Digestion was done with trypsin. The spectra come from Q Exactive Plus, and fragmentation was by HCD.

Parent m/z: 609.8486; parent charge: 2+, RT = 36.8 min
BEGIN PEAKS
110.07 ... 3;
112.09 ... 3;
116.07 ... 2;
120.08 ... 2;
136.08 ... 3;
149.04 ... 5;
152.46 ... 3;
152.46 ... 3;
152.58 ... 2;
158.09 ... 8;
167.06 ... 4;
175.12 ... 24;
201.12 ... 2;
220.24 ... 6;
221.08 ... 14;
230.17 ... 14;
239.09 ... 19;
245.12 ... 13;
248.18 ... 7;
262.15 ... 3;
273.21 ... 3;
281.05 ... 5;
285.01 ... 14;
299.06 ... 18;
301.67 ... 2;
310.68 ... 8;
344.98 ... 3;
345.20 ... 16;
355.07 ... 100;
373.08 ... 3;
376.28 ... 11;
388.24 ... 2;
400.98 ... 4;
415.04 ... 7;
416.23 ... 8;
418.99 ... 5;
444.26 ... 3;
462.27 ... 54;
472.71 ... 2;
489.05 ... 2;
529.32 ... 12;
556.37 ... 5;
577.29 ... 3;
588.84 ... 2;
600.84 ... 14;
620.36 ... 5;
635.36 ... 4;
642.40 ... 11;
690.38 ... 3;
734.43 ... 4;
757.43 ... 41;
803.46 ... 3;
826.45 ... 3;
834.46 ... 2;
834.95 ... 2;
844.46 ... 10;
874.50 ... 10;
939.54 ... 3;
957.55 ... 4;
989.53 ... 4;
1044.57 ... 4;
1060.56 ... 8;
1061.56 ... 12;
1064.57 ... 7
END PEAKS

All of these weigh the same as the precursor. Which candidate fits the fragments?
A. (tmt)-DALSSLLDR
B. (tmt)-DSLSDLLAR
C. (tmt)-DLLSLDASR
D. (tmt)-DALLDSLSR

Answer: D
Matching b and y ions: 8 for A, 4 for B, 6 for C and 15 for D.

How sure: 0.99
Matched peaks: immonium R-NH3 (112.09); y1-NH3 (158.09); y1 (175.12); internal SL (201.12); tag ion (230.17); y2-NH3 (245.12); y2 (262.15); b1 (345.20); a2 (388.24); b2 (416.23); y4-H2O (444.26); y4 (462.27); b3 (529.32); y5 (577.29); parent-H2O 2+ (600.84); b4 (642.40); y6 (690.38); b5 (757.43); y7 (803.46); b6-H2O (826.45); b6 (844.46); y8 (874.50); b7-H2O (939.54); b7 (957.55); b8 (1044.57)